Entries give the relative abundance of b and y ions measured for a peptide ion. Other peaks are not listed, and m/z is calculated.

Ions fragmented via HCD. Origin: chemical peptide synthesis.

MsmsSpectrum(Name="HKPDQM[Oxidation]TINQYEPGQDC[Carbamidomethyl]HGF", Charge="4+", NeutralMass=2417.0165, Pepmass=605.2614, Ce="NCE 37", mass=np.array([166.086, 223.108, 266.161, 360.167, 403.861, 427.695, 459.182, 478.241, 484.237, 520.197, 541.258, 605.288, 606.299, 635.224, 753.335, 820.304, 854.383, 917.357, 967.467, 1081.510]), int=np.array([22, 11, 32, 27, 5, 14, 40, 7, 22, 18, 34, 61, 20, 14, 14, 25, 5, 100, 5, 5]), assignment=["y1", "y2", "b2", "y3", "b10+++", "b7++", "y8++", "b4", "b8++", "y4", "b9++", "b10++", "b5", "y5", "b6", "y7", "b7", "y8", "b8", "b9"])

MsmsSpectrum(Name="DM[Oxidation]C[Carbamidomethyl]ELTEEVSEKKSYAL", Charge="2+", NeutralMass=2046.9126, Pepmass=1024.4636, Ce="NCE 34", mass=np.array([132.102, 203.139, 263.070, 423.100, 552.143, 581.329, 665.227, 709.424, 766.275, 838.467, 925.499, 1024.567, 1153.610, 1282.652, 1383.700]), int=np.array([4, 11, 100, 58, 68, 42, 18, 36, 12, 12, 35, 77, 13, 12, 11]), assignment=["y1", "y2", "b2", "b3", "b4", "y5", "b5", "y6", "b6", "y7", "y8", "y9", "y10", "y11", "y12"])

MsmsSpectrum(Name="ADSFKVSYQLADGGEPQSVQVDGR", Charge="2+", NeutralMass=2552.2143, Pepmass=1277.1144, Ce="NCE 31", mass=np.array([175.119, 187.071, 232.140, 274.103, 347.167, 421.172, 446.236, 549.267, 574.294, 648.335, 673.363, 735.367, 760.395, 888.453, 898.430, 985.506, 1026.489, 1067.032, 1114.549, 1139.573, 1140.566, 1171.570, 1184.082, 1210.610, 1228.592, 1325.637, 1343.619, 1382.659, 1414.656, 1439.680, 1527.740, 1568.723, 1655.798, 1818.862, 1905.894, 1979.935]), int=np.array([7, 3, 87, 17, 39, 14, 17, 16, 35, 73, 8, 22, 16, 2, 13, 100, 13, 11, 7, 16, 7, 10, 18, 12, 94, 25, 35, 5, 50, 2, 30, 15, 14, 13, 31, 3]), assignment=["y1", "b2", "y2", "b3", "y3", "b4", "y4", "b5", "y5", "b6", "y6", "b7", "y7", "y8", "b8", "y9", "b9", "y20++", "y10", "b10", "y21++", "y11", "y22++", "b11", "y12", "b12", "y13", "b13", "y14", "b14", "y15", "b15", "y16", "y17", "y18", "b19"])

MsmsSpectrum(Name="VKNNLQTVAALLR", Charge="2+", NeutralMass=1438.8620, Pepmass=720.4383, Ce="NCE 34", mass=np.array([175.119, 228.171, 288.203, 342.214, 401.287, 456.257, 472.324, 543.361, 569.341, 642.430, 670.904, 697.399, 743.477, 798.447, 871.536, 897.515, 984.620, 1039.589, 1098.663, 1152.674, 1212.706, 1265.758, 1340.801]), int=np.array([27, 29, 9, 18, 9, 6, 15, 36, 10, 28, 45, 4, 67, 2, 100, 2, 38, 2, 39, 1, 81, 1, 1]), assignment=["y1", "b2", "y2", "b3", "y3", "b4", "y4", "y5", "b5", "y6", "y12++", "b6", "y7", "b7", "y8", "b8", "y9", "b10", "y10", "b11", "y11", "b12", "y12"])

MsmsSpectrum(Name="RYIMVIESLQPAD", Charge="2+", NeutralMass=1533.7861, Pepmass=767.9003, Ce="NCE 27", mass=np.array([134.045, 205.082, 302.135, 430.193, 453.249, 496.765, 663.365, 665.863, 701.382, 776.449, 905.491, 992.523, 1105.607, 1233.666]), int=np.array([4, 6, 100, 4, 4, 3, 10, 3, 7, 10, 9, 11, 10, 85]), assignment=["y1", "y2", "y3", "y4", "b7++", "b8++", "b5", "b11++", "b12++", "b6", "b7", "b8", "b9", "b10"])

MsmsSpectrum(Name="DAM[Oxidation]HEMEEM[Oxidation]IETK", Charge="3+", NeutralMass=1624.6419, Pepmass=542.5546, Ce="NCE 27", mass=np.array([147.113, 187.071, 248.160, 377.203, 490.287, 568.688, 637.323, 720.296, 731.249, 766.365, 860.291, 989.334]), int=np.array([46, 49, 32, 29, 37, 24, 60, 100, 21, 27, 22, 17]), assignment=["y1", "b2", "y2", "y3", "y4", "b9++", "y5", "y11++", "b6", "y6", "b7", "b8"])

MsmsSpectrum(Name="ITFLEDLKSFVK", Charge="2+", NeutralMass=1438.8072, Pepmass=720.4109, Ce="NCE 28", mass=np.array([147.113, 215.139, 246.181, 362.207, 393.250, 475.292, 480.282, 483.269, 539.811, 604.334, 608.377, 613.345, 663.869, 719.361, 721.461, 832.445, 836.488, 960.540, 965.530, 1047.572, 1078.614, 1194.641, 1225.683, 1293.709, 1326.730]), int=np.array([21, 31, 9, 19, 4, 7, 21, 3, 19, 6, 13, 100, 85, 10, 18, 6, 36, 3, 79, 5, 55, 5, 60, 9, 12]), assignment=["y1", "b2", "y2", "b3", "y3", "b4", "y4", "y8++", "y9++", "b5", "y5", "y10++", "y11++", "b6", "y6", "b7", "y7", "b8", "y8", "b9", "y9", "b10", "y10", "b11", "y11"])